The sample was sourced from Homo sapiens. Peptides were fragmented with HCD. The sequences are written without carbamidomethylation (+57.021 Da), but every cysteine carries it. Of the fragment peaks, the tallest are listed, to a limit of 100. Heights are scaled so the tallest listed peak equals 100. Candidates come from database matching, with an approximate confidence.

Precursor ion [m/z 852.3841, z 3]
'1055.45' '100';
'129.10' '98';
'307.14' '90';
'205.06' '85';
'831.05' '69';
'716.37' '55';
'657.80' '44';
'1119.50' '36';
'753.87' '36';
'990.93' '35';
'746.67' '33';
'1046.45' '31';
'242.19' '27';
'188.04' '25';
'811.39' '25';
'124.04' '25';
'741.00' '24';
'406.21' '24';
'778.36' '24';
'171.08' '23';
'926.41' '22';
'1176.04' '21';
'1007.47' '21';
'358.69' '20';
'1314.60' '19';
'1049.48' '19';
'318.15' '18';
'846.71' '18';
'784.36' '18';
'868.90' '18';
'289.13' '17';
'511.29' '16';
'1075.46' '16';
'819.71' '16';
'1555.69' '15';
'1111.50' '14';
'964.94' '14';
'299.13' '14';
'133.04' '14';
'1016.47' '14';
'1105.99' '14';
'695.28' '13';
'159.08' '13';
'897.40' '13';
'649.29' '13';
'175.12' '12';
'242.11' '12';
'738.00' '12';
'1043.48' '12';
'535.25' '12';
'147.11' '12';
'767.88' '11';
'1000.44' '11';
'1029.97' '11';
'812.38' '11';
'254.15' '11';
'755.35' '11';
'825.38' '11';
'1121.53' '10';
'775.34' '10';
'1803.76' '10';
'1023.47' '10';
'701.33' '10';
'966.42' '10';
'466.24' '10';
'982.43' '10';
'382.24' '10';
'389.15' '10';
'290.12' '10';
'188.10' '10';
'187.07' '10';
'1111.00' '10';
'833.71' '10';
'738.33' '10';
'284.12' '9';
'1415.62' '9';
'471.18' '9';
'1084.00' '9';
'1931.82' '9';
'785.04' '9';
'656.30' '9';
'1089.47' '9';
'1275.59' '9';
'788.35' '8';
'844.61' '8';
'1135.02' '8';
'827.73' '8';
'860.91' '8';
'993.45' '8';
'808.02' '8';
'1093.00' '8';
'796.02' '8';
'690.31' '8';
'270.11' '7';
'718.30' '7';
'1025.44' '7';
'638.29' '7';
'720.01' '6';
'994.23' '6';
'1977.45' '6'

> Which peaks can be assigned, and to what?
147.11 y1+
307.14 y2+
406.21 y3+
535.25 y4+
695.28 y5+
1007.47 y8+
753.87 y12++
811.39 y13++
868.90 y14++
926.41 y15++
990.93 y16++
1055.45 y17++
1119.50 y18++
746.67 y18+++
1176.04 y19++
784.36 y19+++
205.06 b2+
318.15 b3+
718.30 b12++
129.10 y1-H2O+
289.13 y2-H2O+
290.12 y2-NH3+
1046.45 y17-H2O++
1111.00 y18-NH3++
254.15 b3-CH4SO+
382.24 b4-CH4SO+
511.29 b5-CH4SO+
755.35 b7-CH4SO+
831.05 p-CH4SO+++
846.71 p-NH3+++
389.15 int CEV
701.33 int PSKCEV
133.04 imm. C(cam)
1111.50 y18-NH3++ isotope

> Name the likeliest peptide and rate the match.
GM[+15.9949]LKEEDDDTERLPSKCEVCK [0.99]